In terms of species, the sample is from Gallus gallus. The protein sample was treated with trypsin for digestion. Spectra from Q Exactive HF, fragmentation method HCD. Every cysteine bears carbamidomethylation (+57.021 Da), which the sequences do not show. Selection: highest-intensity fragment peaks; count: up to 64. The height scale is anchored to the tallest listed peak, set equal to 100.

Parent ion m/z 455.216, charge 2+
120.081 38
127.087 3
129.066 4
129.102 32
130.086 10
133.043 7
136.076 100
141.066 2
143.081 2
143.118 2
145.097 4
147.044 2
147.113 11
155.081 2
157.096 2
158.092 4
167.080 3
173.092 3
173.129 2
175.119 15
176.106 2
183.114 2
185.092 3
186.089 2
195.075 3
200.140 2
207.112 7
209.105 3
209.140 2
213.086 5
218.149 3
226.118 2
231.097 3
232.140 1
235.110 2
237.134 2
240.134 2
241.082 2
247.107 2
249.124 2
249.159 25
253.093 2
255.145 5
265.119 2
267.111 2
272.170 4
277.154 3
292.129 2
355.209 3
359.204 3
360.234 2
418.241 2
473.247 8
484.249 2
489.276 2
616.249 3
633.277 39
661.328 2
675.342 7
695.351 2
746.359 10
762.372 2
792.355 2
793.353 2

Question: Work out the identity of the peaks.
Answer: 175.119: y1, 272.170: y2, 359.204: y3, 473.247: y4, 633.277: y5, 746.359: y6, 277.154: b2, 158.092: y1-NH3, 255.145: y2-NH3, 616.249: y5-NH3, 249.159: a2, 157.096: int(SP-CO), 167.080: int(SP-H2O), 185.092: int(SP), 133.043: C(cam) immonium, 136.076: Y immonium

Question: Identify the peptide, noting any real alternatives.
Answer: YLCNSPR
Confidence: 0.99

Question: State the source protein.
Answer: long-chain-fatty-acid--CoA ligase (SLC27A2, A0A1D5P3W4), residues 278 to 284.

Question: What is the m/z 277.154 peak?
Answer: Identity of m/z 277.154: b2 - the first 2 residues (YL), charge 1+.

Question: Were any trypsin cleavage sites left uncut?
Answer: Count: 0.